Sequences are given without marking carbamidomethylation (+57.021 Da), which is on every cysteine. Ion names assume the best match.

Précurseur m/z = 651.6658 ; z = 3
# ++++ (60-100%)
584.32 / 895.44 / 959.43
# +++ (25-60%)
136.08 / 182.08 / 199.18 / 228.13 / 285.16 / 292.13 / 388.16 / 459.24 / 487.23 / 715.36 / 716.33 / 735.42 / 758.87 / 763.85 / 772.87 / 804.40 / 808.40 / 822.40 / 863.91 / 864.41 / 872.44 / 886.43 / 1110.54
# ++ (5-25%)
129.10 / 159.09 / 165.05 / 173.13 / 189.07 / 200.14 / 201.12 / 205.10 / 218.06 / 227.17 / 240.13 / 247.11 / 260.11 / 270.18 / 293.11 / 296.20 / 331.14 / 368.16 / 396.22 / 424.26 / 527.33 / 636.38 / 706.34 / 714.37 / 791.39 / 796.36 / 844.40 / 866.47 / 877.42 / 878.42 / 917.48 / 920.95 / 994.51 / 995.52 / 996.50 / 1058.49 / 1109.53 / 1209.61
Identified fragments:
182.08 → y1 +Y
636.38 → y5
866.47 → y7 +TE
995.52 → y8 +E
1110.54 → y9 +D
1209.61 → y10 +V
706.34 → y12^2 +DS
763.85 → y13^2 +D
863.91 → y15^2 +SL
227.17 → b2 +LL
808.40 → b15^2
296.20 → b3-H2O
199.18 → a2
136.08 → Imm-Y
864.41 → y15^2 isotope
Likeliest peptide: LLSLDDSVDETEAVKRY - 99%
Precursor error: +0.9 ppm | Intensity explained: 24% | Cleavages seen: 10 of 16 | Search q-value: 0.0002 | Neutral mass: 1951.976 Da | Residues the ladder does not order: S3-L4, D6-S7, T11-E12, A13-K15

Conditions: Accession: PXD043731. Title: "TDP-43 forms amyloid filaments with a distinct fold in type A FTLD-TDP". Sample organism: Homo sapiens. The protease used was chymotrypsin. Spectra were recorded on Orbitrap Eclipse using HCD fragmentation.